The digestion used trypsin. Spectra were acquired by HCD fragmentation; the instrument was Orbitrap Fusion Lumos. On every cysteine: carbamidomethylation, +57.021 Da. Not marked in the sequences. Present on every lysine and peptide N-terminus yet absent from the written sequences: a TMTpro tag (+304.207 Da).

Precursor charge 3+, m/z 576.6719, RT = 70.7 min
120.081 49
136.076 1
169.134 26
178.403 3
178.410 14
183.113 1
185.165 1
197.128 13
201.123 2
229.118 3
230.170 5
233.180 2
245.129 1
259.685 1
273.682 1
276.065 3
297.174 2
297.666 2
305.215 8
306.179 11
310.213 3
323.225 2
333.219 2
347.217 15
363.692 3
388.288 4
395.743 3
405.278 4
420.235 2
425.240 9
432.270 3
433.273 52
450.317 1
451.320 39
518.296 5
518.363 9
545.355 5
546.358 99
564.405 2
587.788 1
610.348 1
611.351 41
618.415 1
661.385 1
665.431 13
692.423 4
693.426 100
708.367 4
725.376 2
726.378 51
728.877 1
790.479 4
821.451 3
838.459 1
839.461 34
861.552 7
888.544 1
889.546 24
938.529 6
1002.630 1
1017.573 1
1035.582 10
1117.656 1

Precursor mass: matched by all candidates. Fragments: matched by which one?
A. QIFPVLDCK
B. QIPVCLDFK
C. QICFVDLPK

Answer A: QIFPVLDCK. Number of matched b and y ions: 17 for A, 3 for B and 3 for C.

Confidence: 99%
Matched peaks: imm(F) (120.081); int(PV-CO) (169.134); int(PV) (197.128); int(LD-CO) (201.123); int(LD) (229.118); int(FP) (245.129); int(DC) (276.065); y2-NH3++ (297.666); cleaved tag (305.215); y2++ (306.179); int(PVL) (310.213); y3++ (363.692); a1 (405.278); y4++ (420.235); int(PVLD) (425.240); b1 (433.273); y1 (451.320); y6++ (518.296); a2 (518.363); b2 (546.358); y2 (611.351); a3 (665.431); b3 (693.426); y3-H2O (708.367); y3 (726.378); b4 (790.479); y4-H2O (821.451); y4 (839.461); a5 (861.552); b5 (889.546); y5 (938.529); b6 (1002.630); y6-H2O (1017.573); y6 (1035.582); b7 (1117.656)